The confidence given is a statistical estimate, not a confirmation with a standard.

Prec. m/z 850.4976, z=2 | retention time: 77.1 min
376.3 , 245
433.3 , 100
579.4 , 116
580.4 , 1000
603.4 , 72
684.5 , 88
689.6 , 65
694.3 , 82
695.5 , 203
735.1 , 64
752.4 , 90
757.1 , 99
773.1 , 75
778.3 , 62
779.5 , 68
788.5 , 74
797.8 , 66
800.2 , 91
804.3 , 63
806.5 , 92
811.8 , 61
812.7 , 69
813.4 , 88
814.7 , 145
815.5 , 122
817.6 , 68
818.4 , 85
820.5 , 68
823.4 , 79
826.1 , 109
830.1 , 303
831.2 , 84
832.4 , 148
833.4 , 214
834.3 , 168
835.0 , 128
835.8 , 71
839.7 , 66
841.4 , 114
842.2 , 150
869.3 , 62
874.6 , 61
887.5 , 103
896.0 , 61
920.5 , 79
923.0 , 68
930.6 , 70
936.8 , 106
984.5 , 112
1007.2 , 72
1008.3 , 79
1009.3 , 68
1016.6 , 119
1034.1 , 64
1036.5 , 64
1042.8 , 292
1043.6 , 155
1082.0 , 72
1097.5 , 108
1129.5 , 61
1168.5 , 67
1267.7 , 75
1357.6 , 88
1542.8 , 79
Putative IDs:
#1 [+229.1629]-LC[+125.0477]IEGNIAVGK[+229.1629], probability 99%
Mods: a TMT 6/10/11-plex tag on the N-terminus, N-ethylmaleimide on C2 and a TMT 6/10/11-plex tag on K11 | Matched intensity: 19% | Protein match: Deoxyguanosine kinase, mitochondrial (Dguok, Q9QX60) | Residues: 41-51 | Taxon: Mus musculus | Measured neutral mass: 1698.981 Da | Order not fixed by the main ion series: C2-I3, G5-N6
Annotation:
376.3 , 245 "y1"
433.3 , 100 "y2"
579.4 , 116 "?"
580.4 , 1000 "?"
603.4 , 72 "y4"
684.5 , 88 "b3"
689.6 , 65 "?"
694.3 , 82 "?"
695.5 , 203 "?"
735.1 , 64 "?"
752.4 , 90 "?"
757.1 , 99 "?"
773.1 , 75 "?"
778.3 , 62 "?"
779.5 , 68 "?"
788.5 , 74 "?"
797.8 , 66 "?"
800.2 , 91 "?"
804.3 , 63 "?"
806.5 , 92 "?"
811.8 , 61 "?"
812.7 , 69 "?"
813.4 , 88 "b4"
814.7 , 145 "?"
815.5 , 122 "?"
817.6 , 68 "?"
818.4 , 85 "?"
820.5 , 68 "?"
823.4 , 79 "?"
826.1 , 109 "?"
830.1 , 303 "?"
831.2 , 84 "?"
832.4 , 148 "?"
833.4 , 214 "?"
834.3 , 168 "?"
835.0 , 128 "?"
835.8 , 71 "?"
839.7 , 66 "?"
841.4 , 114 "precursor-H2O 2+"
842.2 , 150 "?"
869.3 , 62 "?"
874.6 , 61 "?"
887.5 , 103 "y7"
896.0 , 61 "?"
920.5 , 79 "?"
923.0 , 68 "?"
930.6 , 70 "?"
936.8 , 106 "?"
984.5 , 112 "b6"
1007.2 , 72 "?"
1008.3 , 79 "?"
1009.3 , 68 "?"
1016.6 , 119 "y8"
1034.1 , 64 "?"
1036.5 , 64 "?"
1042.8 , 292 "?"
1043.6 , 155 "?"
1082.0 , 72 "?"
1097.5 , 108 "b7"
1129.5 , 61 "?"
1168.5 , 67 "b8"
1267.7 , 75 "b9"
1357.6 , 88 "y10"
1542.8 , 79 "?"

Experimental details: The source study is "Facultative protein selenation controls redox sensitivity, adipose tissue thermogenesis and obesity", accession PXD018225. The sample originates from Mus musculus. The peptides result from digestion with trypsin. Data were collected with CID fragmentation on LTQ Orbitrap Velos. Low-resolution MS/MS; allow 0.5 m/z on fragment masses.